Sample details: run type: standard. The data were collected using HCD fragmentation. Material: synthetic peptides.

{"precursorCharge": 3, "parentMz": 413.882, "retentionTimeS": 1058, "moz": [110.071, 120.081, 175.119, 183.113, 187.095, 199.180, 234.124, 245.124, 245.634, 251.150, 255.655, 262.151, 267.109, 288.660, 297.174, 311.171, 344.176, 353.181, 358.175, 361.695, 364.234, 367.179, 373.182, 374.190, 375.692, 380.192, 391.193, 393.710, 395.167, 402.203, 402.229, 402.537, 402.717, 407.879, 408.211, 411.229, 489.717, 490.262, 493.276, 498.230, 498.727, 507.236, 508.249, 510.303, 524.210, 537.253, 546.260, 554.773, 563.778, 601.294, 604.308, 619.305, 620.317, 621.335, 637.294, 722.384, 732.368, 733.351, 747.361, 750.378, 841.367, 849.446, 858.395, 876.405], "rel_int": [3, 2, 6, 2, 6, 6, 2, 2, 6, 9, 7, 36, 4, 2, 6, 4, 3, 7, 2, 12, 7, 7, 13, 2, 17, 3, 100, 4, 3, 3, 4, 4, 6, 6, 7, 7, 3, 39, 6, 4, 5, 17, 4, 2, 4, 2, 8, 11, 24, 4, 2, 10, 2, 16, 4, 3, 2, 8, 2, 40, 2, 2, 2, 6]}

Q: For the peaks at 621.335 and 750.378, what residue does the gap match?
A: For a gap of 129.043, the match is glutamate (E), with residue mass 129.043.

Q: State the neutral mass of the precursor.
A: 1238.624 Da. Working: subtract the proton mass 1.00728 from the m/z, then multiply by 3.

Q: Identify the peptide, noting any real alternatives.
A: LLHEQEVESR
P(correct): 99%
Other contenders: -

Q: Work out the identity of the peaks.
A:
mz,ion
175.119,y1
262.151,y2
391.193,y3
490.262,y4
245.634,y4++
619.305,y5
747.361,y6
876.405,y7
507.236,y8++
563.778,y9++
364.234,b3
493.276,b4
621.335,b5
311.171,b5++
750.378,b6
375.692,b6++
849.446,b7
245.124,y2-NH3
373.182,y3-H2O
187.095,y3-H2O++
601.294,y5-H2O
858.395,y7-H2O
498.230,y8-H2O++
498.727,y8-NH3++
554.773,y9-H2O++
604.308,b5-NH3
732.368,b6-H2O
733.351,b6-NH3
367.179,b6-NH3++
199.180,a2
722.384,a6
407.879,parent-H2O+++
408.211,parent-NH3+++
620.317,parent++
251.150,internal-LH
267.109,internal-HE
380.192,internal-LHE
395.167,internal-HEQ
508.249,internal-LHEQ
524.210,internal-HEQE
110.071,imm(H)

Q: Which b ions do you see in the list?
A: b3, b4, b5, b6 and b7.

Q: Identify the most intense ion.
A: The ion at m/z 391.193 is y3, corresponding to the last 3 residues (ESR), charge 1+.